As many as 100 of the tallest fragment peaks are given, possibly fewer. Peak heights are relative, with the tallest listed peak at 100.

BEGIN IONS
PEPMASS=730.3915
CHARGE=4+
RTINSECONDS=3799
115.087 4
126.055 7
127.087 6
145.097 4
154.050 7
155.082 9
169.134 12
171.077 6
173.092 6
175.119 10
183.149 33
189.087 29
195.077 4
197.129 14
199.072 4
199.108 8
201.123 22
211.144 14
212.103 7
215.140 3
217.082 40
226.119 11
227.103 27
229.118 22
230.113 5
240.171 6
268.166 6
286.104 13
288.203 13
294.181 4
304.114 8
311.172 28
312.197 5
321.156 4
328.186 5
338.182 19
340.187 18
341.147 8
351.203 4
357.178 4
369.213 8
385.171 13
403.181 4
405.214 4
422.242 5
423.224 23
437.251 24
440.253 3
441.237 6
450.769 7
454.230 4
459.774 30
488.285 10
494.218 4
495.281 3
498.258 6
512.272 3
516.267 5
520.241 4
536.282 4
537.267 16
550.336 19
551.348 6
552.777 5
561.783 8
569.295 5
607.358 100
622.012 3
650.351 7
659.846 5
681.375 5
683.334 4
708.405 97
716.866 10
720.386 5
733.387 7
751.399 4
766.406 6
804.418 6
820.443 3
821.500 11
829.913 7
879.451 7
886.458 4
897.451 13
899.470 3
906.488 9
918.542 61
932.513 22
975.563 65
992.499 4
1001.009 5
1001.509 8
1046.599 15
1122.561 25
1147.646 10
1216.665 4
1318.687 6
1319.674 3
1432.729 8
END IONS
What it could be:
* SESVLLHMPQPVNPELTAGPITGLVYR | near certain, 99%
PTMs: none
Precursor error: -0.1 ppm
Intensity explained: 80%
Backbone bonds with an ion: 20 of 26
Order taken from the database: S1-E2, L6-H7, P9-Q10, P11-V12, P14-E15, P20-I21
Assignments:
127.087: internal GP-CO
145.097: internal TA-CO
155.082: internal GP
169.134: internal PV-CO
173.092: internal TA
175.119: y1
183.149: internal PI-CO
189.087: a2
197.129: internal PV
199.072: b2-H2O
199.108: internal PE-CO
211.144: internal PI
212.103: internal NP
215.140: internal LT
217.082: b2
226.119: internal PQ
227.103: internal PE
230.113: internal TAG
268.166: internal GPI
286.104: b3-H2O
304.114: b3
311.172: internal PVN
321.156: y2-NH3
338.182: y2
340.187: internal PEL
341.147: internal NPE
369.213: internal GPIT
385.171: b4-H2O
403.181: b4
422.242: internal PQPV
437.251: y3
441.237: internal PELT
450.769: y8-H2O^2+
454.230: internal NPEL
459.774: y8^2+
488.285: y9^2+
494.218: internal HMPQ
498.258: b5-H2O
512.272: internal PELTA
516.267: b5
536.282: internal PQPVN
537.267: internal PVNPE
550.336: y4
552.777: b10-H2O^2+
561.783: b10^2+
569.295: internal PELTAG
607.358: y5
650.351: internal PVNPEL
659.846: b12^2+
708.405: y6
716.866: b13^2+
766.406: b7
829.913: b15^2+
886.458: b16^2+
897.451: b8
918.542: y8
975.563: y9
992.499: b19-NH3^2+
1001.009: b19^2+
1001.509: b19^2+ M+1
1046.599: y10
1122.561: b10
1147.646: y11
1318.687: b12
1432.729: b13

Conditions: Source species: Homo sapiens. Cleavage enzyme: trypsin. Ion dissociation was performed by HCD.